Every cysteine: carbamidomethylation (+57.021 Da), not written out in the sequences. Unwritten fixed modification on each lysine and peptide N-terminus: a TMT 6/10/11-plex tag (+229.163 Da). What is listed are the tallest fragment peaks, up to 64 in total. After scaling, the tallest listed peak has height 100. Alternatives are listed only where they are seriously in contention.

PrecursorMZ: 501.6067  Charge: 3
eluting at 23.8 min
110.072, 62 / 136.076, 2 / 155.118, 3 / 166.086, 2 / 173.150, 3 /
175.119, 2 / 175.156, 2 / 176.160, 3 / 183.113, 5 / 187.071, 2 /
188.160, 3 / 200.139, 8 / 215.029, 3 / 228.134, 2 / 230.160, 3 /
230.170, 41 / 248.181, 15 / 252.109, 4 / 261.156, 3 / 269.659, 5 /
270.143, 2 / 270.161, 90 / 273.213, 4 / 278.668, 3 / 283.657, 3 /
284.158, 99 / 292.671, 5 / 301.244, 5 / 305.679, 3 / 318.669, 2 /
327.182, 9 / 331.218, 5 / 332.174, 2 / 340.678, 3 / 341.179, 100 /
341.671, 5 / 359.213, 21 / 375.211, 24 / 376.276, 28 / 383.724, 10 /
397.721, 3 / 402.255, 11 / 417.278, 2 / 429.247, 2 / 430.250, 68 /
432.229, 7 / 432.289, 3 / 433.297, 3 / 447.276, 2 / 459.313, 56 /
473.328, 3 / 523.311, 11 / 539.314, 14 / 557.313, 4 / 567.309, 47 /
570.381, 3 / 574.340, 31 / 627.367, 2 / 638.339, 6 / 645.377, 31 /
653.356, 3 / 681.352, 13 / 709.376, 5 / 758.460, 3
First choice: EAHNIADM(ox)K (confidence 99%)
Elemental formula: C58[13C]8H109N15[15N]2O20S
Calculated mass: 1501.7965 Da
Precursor mass error: +1.2 ppm
Protein: Elongation factor 2 (Q9NDT2)
Position in protein: 435-443
Species: Plasmodium falciparum
Labelled peaks: 110.072 Imm-H, 187.071 int AD, 200.139 int NI-28, 228.134 int NI, 230.170 cleaved tag, 252.109 int HN, 284.158 b3^2, 331.218 a1, 332.174 b4-18^2, 341.179 b4^2, 359.213 b1, 376.276 y1, 397.721 b5^2, 402.255 a2, 430.250 b2, 459.313 y2-64, 523.311 y2, 539.314 a3, 567.309 b3, 574.340 y3-64, 638.339 y3, 645.377 y4-64, 653.356 a4, 681.352 b4, 709.376 y4, 758.460 y5-64

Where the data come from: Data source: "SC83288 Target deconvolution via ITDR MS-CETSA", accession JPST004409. Biological source: Plasmodium falciparum. Live parasite cells treated with SC83288 dose series or DMSO, heat challenged, soluble proteins digested, TMT labelled (DMSO TMT131, highest dose TMT126), pooled, high-pH reversed-phase fractionated into 20 fractions, analysed on Q Exactive. Experimental condition: run type: fraction series; material: live cells; treatment: SC83288 dose series and vehicle (DMSO); thermal challenge temperature: 37 °C; TMT channels: 10-point SC83288 concentration range and DMSO; fraction: 8. Digestion protease: trypsin. Tandem mass spectra were obtained on Q Exactive by means of HCD fragmentation.